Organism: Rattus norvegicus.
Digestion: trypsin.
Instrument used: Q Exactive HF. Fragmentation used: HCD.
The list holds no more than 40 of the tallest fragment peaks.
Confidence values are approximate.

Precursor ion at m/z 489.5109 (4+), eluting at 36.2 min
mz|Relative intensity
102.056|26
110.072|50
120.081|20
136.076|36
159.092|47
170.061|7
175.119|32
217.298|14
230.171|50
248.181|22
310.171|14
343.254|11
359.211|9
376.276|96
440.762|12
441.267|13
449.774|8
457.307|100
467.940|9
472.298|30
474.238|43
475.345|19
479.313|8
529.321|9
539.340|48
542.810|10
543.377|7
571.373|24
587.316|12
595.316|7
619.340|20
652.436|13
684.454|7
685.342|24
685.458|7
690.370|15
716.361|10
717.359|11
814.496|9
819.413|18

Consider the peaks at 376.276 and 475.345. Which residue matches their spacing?
The match is valine (V): gap 99.069, residue mass 99.068.

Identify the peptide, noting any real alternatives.
[TMT6plex]-EDPNWWQASHVK[TMT6plex] (confidence 99%)

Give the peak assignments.
y1 (376.276); Imm-H (110.072); whole tag (230.171); Imm-W (159.092); b2 (474.238); Imm-E (102.056); b4 (685.342); y2 (475.345); y6-H2O++ M+1 (441.267); y6-H2O++ (440.762); y7++ (542.810); b1 (359.211); y6++ (449.774)

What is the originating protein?
Protein associated with LIN7 2, MAGUK p55 family member (Pals2, B5DFE0), residues 281 to 292.

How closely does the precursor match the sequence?
That is an error of +2.1 ppm, since the calculated m/z is 489.5098.